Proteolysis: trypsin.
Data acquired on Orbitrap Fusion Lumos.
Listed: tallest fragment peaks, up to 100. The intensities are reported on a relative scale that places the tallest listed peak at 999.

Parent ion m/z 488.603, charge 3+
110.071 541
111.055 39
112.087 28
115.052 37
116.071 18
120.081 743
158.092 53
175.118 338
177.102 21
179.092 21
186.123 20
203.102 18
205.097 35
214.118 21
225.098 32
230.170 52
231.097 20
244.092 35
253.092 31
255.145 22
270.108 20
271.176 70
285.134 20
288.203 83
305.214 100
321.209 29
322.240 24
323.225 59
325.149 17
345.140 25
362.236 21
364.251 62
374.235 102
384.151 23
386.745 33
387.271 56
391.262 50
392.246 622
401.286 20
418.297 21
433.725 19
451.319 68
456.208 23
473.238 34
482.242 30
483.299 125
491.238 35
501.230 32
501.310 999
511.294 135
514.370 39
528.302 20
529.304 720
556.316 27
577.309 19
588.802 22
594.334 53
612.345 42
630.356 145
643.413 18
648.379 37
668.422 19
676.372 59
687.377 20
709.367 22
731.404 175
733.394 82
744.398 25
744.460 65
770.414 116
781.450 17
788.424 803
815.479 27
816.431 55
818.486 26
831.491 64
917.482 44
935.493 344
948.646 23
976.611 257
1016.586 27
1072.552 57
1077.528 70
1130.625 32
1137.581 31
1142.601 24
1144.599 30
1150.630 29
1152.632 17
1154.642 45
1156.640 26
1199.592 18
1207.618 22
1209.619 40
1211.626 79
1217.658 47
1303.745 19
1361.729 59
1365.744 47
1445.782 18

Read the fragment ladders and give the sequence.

The uncharged mass of the precursor at m/z 488.603 (3+) is 1462.787 Da.

Reading the y ions from the C-terminus, with water plus a proton (19.018) as the start:
y1 175.118: +156.100 = R
y2 288.203: +113.085 = L/I
y3 387.271: +99.068 = V
y4 501.310: +114.039 = N
y5 630.356: +129.046 = E
y6 731.404: +101.048 = T
y7 788.424: +57.020 = G
y8 935.493: +147.069 = F
y9 1072.552: +137.059 = H
From the last y ion up to MH+: 391.24 = S with the terminal +304.21

b ladder as read from the N-terminus, with a proton (1.007) as the base:
b1 392.246: +391.239 = S with the terminal +304.21
b2 529.304: +137.058 = H
b3 676.372: +147.068 = F
b4 733.394: +57.022 = G
b? 1077.528: +344.134 = a gap that this step does not resolve
The last b ion falls 368.26 short of MH+ minus water, which corresponds to a gap that this step does not resolve

The matching peptide is [TMTpro]-SHFGTENVLR; 1462.785 Da is its calculated mass. These steps cannot tell L from I.

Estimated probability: 99%
Assignments: 501.310 [y4]; 788.424 [y7]; 120.081 [Imm-F]; 529.304 [b2]; 392.246 [b1]; 110.071 [Imm-H]; 935.493 [y8]; 175.118 [y1]; 731.404 [y6]; 630.356 [y5]; 511.294 [b2-H2O]; 483.299 [y4-H2O]; 770.414 [y7-H2O]; 305.214 [whole tag]; 288.203 [y2]; 733.394 [b4]; 271.176 [y2-NH3]; 1077.528 [b7]; 364.251 [a1]; 676.372 [b3]; 1072.552 [y9]; 387.271 [y3]; 816.431 [b5-H2O]; 158.092 [y1-NH3]; 917.482 [y8-H2O]; 612.345 [y5-H2O]; 648.379 [a3]; 244.092 [internal EN]; 205.097 [internal FG]; 473.238 [b6-H2O 2+]; 482.242 [b6 2+]; 112.087 [Imm-R-NH3]; 345.140 [internal TEN]; 588.802 [b8 2+]; 214.118 [internal NV]; 177.102 [internal FG-CO]; 186.123 [internal NV-CO]; 285.134 [internal HF]; 231.097 [internal TE]; 203.102 [internal TE-CO]